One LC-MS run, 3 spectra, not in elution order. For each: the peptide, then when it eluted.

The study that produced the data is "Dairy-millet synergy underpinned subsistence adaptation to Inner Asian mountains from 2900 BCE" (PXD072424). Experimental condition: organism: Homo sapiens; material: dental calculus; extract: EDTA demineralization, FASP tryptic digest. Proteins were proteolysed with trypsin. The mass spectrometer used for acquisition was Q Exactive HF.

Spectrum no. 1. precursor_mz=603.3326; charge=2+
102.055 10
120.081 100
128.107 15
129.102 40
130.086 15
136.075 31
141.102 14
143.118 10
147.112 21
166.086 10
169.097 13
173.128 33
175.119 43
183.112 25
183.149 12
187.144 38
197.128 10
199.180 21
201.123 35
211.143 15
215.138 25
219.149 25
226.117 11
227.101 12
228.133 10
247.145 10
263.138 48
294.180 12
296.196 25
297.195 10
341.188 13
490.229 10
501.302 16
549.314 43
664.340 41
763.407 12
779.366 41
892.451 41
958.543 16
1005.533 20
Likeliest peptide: VTIIDN(deam)NLFR
Assignment confidence: strong, 95%
Runners-up: none in contention
Annotated peaks: 120.081: immonium F, 173.128: a2, 175.119: y1, 183.112: b2-H2O, 187.144: internal TI-CO, 197.128: internal TI-H2O, 201.123: b2, 215.138: internal TI, 228.133: internal NL, 296.196: b3-H2O, 490.229: internal N(deam)NLF, 549.314: y4, 664.340: y5, 779.366: y6, 892.451: y7, 1005.533: y8
RT (min): 47.1

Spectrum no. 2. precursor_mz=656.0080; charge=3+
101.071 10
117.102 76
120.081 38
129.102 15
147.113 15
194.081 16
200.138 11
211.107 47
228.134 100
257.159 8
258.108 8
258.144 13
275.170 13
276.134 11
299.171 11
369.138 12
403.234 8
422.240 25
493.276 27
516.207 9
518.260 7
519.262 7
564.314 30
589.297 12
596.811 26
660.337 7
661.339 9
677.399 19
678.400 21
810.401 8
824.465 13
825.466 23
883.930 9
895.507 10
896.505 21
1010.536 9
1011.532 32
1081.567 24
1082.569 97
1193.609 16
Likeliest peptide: EADLTKVQADAFLAAFQK
Assignment confidence: strong, 90%
Runners-up: none in contention
Annotated peaks: 101.071: immonium Q, 120.081: immonium F, 129.102: y1-H2O, 147.113: y1, 257.159: y2-H2O, 258.108: internal ADA, 258.144: y2-NH3, 275.170: y2, 299.171: internal VQA, 403.234: internal AFLA, 422.240: y3, 493.276: y4, 564.314: y5, 677.399: y6, 824.465: y7, 895.507: y8, 1010.536: y9, 1081.567: y10
RT (min): 50.9

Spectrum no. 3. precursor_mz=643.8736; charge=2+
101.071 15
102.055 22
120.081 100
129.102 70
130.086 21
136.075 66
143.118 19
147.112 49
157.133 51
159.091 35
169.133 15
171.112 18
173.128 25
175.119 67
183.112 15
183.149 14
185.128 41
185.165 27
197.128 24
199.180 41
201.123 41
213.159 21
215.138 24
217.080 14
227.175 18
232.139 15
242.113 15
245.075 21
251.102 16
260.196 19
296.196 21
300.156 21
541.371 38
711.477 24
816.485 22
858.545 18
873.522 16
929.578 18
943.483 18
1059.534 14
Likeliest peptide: IADEFGLPVVVK
Assignment confidence: very strong, 99%
Runners-up: none in contention
Annotated peaks: 102.055: immonium E, 120.081: immonium F, 129.102: y1-H2O, 130.086: y1-NH3, 147.112: y1, 157.133: a2, 185.128: b2, 296.196: internal PVV, 300.156: b3, 541.371: y5, 711.477: y7, 858.545: y8
RT (min): 48.8